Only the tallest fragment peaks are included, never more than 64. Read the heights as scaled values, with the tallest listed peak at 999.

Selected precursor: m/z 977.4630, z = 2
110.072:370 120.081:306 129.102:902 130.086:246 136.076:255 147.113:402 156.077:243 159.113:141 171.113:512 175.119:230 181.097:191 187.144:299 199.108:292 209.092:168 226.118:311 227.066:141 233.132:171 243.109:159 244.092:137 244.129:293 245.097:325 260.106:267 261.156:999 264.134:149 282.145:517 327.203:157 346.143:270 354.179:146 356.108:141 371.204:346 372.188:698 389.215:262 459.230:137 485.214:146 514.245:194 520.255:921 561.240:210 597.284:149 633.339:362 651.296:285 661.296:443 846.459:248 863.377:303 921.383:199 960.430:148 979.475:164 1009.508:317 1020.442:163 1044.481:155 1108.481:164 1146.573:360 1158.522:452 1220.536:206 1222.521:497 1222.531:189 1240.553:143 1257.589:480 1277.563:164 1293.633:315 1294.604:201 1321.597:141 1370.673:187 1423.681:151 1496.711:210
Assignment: TPM[Oxidation]ISDFHYNVIMQNK
Conf.: very high, 99%
Lower-ranked matches: none
Modifications: oxidation on M3; Precursor error: -0.5 ppm; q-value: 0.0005; Measured neutral mass: 1952.911 Da; Order not fixed by the main ion series: T1-P2, S5-D6
Annotation:
* 147.113 = y1
* 261.156 = y2
* 389.215 = y3
* 520.255 = y4
* 633.339 = y5
* 846.459 = y7
* 1009.508 = y8
* 1146.573 = y9
* 1293.633 = y10
* 199.108 = b2
* 346.143 = b3
* 459.230 = b4
* 1108.481 = b9
* 1222.521 = b10
* 1321.597 = b11
* 129.102 = y1-H2O
* 130.086 = y1-NH3
* 244.129 = y2-NH3
* 371.204 = y3-H2O
* 372.188 = y3-NH3
* 181.097 = b2-H2O
* 282.145 = b3-CH4SO
* 597.284 = b6-CH4SO
* 1044.481 = b9-CH4SO
* 1158.522 = b10-CH4SO
* 1257.589 = b11-CH4SO
* 1370.673 = b12-CH4SO
* 171.113 = a2
* 243.109 = internal QN
* 245.097 = internal PM[Oxidation]
* 260.106 = internal MQ
* 327.203 = internal NVI
* 514.245 = internal HYNV
* 110.072 = Imm-H
* 120.081 = Imm-F
* 136.076 = Imm-Y

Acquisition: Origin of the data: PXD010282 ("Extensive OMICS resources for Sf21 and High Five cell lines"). Species in the dataset: Spodoptera frugiperda and Trichoplusia ni. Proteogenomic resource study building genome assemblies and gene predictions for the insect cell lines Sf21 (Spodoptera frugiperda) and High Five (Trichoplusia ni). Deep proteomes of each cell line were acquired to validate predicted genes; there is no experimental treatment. Digested with trypsin. Fragment peaks have been charge-reduced to 1+ wherever their charge could be determined.